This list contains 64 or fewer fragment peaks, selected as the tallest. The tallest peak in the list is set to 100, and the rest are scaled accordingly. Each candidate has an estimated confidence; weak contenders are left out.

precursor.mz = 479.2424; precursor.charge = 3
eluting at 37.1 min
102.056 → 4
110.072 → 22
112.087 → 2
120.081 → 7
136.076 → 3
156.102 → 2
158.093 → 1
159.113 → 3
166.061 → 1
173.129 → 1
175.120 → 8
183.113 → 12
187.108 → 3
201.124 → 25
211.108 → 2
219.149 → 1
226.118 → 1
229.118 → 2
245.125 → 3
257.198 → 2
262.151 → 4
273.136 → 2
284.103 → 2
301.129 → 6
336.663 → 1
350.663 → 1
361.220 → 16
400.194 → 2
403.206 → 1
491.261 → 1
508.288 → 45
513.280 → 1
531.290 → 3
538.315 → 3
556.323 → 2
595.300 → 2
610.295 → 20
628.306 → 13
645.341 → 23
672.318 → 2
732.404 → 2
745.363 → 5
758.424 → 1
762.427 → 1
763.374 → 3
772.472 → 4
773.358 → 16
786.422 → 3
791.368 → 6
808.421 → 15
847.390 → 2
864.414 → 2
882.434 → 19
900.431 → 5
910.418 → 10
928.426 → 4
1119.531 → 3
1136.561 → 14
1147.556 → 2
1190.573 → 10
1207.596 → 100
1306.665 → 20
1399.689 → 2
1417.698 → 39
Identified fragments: y1 +R at 175.12 | y2 +S at 262.15 | y3 +V at 361.22 | y4 +F at 508.29 | y5 +H at 645.34 | y9 at 1136.56 | y10 +A at 1207.60 | y10^3 at 403.21 | y11 +V at 1306.67 | b2 +EV at 229.12 | b5 +AGR at 513.28 | b6 +D at 628.31 | b7 +Y at 791.37 | b8 +H at 928.43 | y1-NH3 at 158.09 | y2-NH3 at 245.13 | y4-NH3 at 491.26 | y9-NH3 at 1119.53 | y10-NH3 at 1190.57 | y10-H2O^2 at 595.30 | b2-H2O at 211.11 | b6-H2O at 610.30 | b7-H2O at 773.36 | b8-H2O at 910.42 | a1 at 102.06 | a2 at 201.12 | a7 at 763.37 | a8 at 900.43 | VS-CO internal at 159.11 | VS internal at 187.11 | YH-CO internal at 273.14 | YH internal at 301.13 | AGRD internal at 400.19 | H immonium at 110.07 | R-NH3 immonium at 112.09 | F immonium at 120.08 | Y immonium at 136.08
Assignment: EVAGRDYHFVSR - 99%
Formula: C63H94N20O19
Calculated mass: 1434.7004 Da
Matched intensity: 76%
Cleavages seen: 10 of 11
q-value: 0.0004
Source protein: Protein PALS1 (PALS1, Q8N3R9)
Organism: Homo sapiens

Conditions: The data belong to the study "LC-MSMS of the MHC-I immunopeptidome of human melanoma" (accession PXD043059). The biological material was derived from Homo sapiens. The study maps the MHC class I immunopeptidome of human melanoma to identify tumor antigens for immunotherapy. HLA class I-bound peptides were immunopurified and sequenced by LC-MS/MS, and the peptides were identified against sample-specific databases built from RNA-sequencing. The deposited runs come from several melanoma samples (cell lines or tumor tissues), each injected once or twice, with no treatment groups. Recorded for this sample: extract: MHC class I immunoprecipitated peptides. Prep note: protease digestion skipped. Instrument | orbitrap.